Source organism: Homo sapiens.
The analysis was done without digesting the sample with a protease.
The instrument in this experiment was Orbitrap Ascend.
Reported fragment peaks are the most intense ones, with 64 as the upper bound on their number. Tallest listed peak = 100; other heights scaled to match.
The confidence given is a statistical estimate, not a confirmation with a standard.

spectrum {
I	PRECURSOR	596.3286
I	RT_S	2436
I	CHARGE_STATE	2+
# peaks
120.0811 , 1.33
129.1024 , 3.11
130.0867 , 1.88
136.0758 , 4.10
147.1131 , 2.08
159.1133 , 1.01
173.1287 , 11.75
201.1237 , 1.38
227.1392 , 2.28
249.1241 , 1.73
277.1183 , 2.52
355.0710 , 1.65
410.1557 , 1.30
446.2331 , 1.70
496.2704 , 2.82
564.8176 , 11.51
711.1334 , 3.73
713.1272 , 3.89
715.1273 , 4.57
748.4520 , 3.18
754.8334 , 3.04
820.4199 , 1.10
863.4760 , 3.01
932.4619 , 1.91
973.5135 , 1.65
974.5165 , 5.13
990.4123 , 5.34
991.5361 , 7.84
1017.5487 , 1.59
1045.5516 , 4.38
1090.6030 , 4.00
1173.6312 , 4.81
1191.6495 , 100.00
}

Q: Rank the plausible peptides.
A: TVQDGRQFLK - 0.99

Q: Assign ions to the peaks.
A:
imm F	120.08
y(1)-H2O	129.10
y(1)-NH3	130.09
y(1)	147.11
a(2)	173.13
b(2)	201.12
y(8)++	496.27
y(6)	748.45
y(7)	863.48
b(8)	932.46
y(8)-NH3	974.52
y(8)	991.54
a(9)	1017.55
b(9)	1045.55
y(9)	1090.60
precursor	1191.65